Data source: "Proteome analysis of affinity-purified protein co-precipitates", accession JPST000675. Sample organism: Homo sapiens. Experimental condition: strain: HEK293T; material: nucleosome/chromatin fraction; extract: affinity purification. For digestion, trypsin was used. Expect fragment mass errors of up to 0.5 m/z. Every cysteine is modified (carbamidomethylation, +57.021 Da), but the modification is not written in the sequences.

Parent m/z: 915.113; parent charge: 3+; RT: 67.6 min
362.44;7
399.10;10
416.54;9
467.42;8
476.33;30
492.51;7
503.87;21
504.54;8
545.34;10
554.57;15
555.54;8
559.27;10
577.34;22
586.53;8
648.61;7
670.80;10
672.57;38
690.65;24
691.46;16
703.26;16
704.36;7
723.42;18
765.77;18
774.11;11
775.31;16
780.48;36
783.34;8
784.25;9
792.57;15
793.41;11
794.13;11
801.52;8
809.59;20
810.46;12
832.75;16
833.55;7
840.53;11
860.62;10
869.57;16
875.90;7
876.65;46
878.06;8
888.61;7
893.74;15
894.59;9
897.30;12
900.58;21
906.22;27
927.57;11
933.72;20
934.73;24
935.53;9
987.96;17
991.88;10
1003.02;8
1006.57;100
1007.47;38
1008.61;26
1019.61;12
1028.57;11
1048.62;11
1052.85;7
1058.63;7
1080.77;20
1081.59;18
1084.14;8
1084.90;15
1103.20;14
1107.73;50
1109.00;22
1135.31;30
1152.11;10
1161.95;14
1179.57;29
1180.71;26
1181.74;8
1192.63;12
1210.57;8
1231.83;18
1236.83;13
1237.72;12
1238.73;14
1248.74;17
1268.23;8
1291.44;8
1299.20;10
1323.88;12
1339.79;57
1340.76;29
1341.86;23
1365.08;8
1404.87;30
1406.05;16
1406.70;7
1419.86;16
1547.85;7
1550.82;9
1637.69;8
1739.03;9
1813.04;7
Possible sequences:
1. [-17.0265]-QLHNTLWGM[+15.9949]VCPAETPEGHAVGLVK (0.99)
Modified residues: cyclisation to pyroglutamate on the N-terminus and oxidation on M9; Formula: C121H187N33O36S2; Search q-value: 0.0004; Protein: DNA-directed RNA polymerase II subunit RPB2 (POLR2B, P30876); Protein positions: 500-524; Protein's organism: Homo sapiens; Precursor neutral mass: 2742.317 Da
Assignments: 416.54: y4, 586.53: y6, 780.48: y8, 1006.57: y10, 503.87: y10^2, 1107.73: y11, 554.57: y11^2, 1236.83: y12, 1404.87: y14, 703.26: y14^2, 783.34: y15^2, 832.75: y16^2, 906.22: y17^2, 934.73: y18^2, 1084.14: y20^2, 476.33: b4, 577.34: b5, 690.65: b6, 876.65: b7, 933.72: b8, 467.42: b8^2, 1080.77: b9, 1179.57: b10, 1339.79: b11, 869.57: b15^2, 1299.20: b24^2, 1547.85: y15-NH3, 559.27: b5-H2O, 672.57: b6-H2O, 723.42: y7 or y20^3, 1007.47: y10 13C, 1180.71: b10 13C, 1237.72: y12 13C, 1340.76: b11 13C, 1406.05: y14 13C